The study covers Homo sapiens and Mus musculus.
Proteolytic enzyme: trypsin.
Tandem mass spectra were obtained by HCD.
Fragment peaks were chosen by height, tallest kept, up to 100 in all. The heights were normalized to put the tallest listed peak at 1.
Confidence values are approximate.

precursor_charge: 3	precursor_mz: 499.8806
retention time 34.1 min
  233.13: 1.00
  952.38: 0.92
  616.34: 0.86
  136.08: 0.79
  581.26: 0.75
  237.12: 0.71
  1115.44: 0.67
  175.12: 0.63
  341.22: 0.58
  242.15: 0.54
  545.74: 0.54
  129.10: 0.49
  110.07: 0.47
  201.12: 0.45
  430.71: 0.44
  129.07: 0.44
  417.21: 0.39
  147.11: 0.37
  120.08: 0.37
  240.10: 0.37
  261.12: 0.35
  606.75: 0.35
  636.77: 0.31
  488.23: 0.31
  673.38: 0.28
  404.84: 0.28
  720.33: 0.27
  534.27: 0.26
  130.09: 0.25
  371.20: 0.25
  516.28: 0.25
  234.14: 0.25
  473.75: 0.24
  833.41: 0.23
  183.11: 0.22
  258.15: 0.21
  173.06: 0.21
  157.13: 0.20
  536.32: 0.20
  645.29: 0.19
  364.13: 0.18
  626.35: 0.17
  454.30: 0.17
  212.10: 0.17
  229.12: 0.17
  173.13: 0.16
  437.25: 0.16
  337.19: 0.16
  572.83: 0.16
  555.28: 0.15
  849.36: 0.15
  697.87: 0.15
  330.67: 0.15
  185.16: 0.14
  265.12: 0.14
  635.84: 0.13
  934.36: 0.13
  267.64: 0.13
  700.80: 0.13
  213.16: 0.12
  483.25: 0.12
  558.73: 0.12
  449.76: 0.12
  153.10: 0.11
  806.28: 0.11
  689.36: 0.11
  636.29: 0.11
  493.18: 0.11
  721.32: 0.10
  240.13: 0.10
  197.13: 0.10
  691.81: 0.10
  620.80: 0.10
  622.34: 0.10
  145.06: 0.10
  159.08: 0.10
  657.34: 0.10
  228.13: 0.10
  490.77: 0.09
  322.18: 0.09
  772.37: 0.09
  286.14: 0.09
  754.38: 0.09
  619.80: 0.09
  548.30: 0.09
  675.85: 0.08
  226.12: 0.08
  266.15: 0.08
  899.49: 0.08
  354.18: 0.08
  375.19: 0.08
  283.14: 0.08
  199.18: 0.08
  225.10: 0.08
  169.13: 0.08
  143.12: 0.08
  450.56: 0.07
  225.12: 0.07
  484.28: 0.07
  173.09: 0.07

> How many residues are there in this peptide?
Number of residues: 13.

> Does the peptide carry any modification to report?
No reportable modification.

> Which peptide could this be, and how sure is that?
DGLPYCEADYHSK
Conf.: firm

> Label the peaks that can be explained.
imm(H) = 110.07, y1-H2O = 129.10, y1-NH3 = 130.09, imm(Y) = 136.08, a2 = 145.06, y1 = 147.11, b2 = 173.06, y2 = 234.14, a3 = 258.15, y4++ = 267.64, b3 = 286.14, y3-NH3 = 354.18, internal PYC = 364.13, y3 = 371.20, y10+++ = 404.84, internal PYCE = 493.18, y4 = 534.27, y10++ = 606.75, y12++ = 691.81, y6 = 720.33, y7 = 849.36, y8-H2O = 934.36, y8 = 952.38, y9 = 1115.44